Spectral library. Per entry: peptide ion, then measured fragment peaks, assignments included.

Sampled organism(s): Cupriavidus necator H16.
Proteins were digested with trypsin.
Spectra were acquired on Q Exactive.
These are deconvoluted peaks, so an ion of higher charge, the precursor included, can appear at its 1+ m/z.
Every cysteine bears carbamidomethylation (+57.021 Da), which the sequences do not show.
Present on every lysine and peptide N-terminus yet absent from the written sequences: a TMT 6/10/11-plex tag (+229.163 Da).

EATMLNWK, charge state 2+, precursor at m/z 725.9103
> 101.072|9
> 102.056|8 = immonium E
> 110.072|14
> 112.088|6
> 116.071|5
> 117.067|5
> 120.081|22
> 133.087|5
> 136.076|20
> 141.067|5
> 141.103|12
> 143.119|9
> 147.077|4
> 158.093|6
> 159.092|10 = immonium W
> 169.098|15
> 173.150|11
> 175.120|17
> 183.089|8
> 186.154|8
> 187.108|7
> 197.129|7
> 199.109|4
> 200.104|4
> 201.124|6
> 212.104|4
> 226.120|5
> 227.103|7
> 229.083|5
> 230.171|87 = tag ion
> 240.136|6
> 242.115|6
> 247.198|5
> 273.214|7
> 301.209|7
> 315.261|5
> 331.219|9 = a1
> 343.255|5
> 359.030|6
> 359.214|15 = b1
> 376.277|45 = y1
> 430.249|9 = b2
> 447.314|7
> 472.295|6
> 477.326|4
> 501.288|7
> 516.300|7
> 531.300|12 = b3
> 562.357|10 = y2
> 612.361|5
> 662.339|13 = b4
> 676.399|11 = y3
> 717.395|5 = parent-NH3++
> 775.423|10 = b5
> 789.486|6 = y4
> 873.452|4
> 889.464|15 = b6
> 954.561|7
> 1051.616|21
> 1092.606|4 = y7
> 1177.622|16
> 1296.697|41
> 1431.796|7
> 1450.813|100 = parent
Chance of being right: 99%

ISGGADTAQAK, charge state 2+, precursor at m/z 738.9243
> 102.056|4
> 112.088|2
> 147.077|2
> 171.077|4
> 173.151|9
> 175.120|2
> 186.154|5
> 187.072|4
> 199.072|2
> 201.088|2
> 230.171|71 = tag ion
> 232.094|5
> 242.187|3
> 259.093|4
> 272.124|3
> 298.141|3
> 300.120|10
> 315.261|13 = a1
> 316.115|3
> 328.116|3
> 343.256|14 = b1
> 349.245|5
> 361.137|8
> 376.277|23 = y1
> 377.240|9
> 411.153|4
> 429.164|9
> 430.288|5 = b2
> 437.783|2
> 447.315|18 = y2
> 464.273|4
> 487.310|2 = b3
> 490.180|12
> 518.352|15
> 521.294|3
> 544.331|3 = b4
> 575.373|6 = y3
> 615.367|3 = b5
> 622.342|2
> 629.383|3 = y4-NH3
> 646.411|4 = y4
> 647.394|23
> 650.336|5
> 668.348|4
> 672.351|9
> 721.365|2
> 729.915|5 = parent-H2O++
> 730.393|16 = b6
> 746.460|34
> 831.441|4 = b7
> 862.487|3 = y6
> 874.558|13
> 902.478|4 = b8
> 987.639|3
> 1002.540|2 = a9
> 1030.538|6 = b9
> 1047.570|4 = y9
> 1101.575|3 = b10
> 1119.584|2
> 1134.596|14 = y10
> 1247.680|4
> 1304.702|6
> 1321.722|41
> 1476.846|100 = parent
Chance of being right: 99%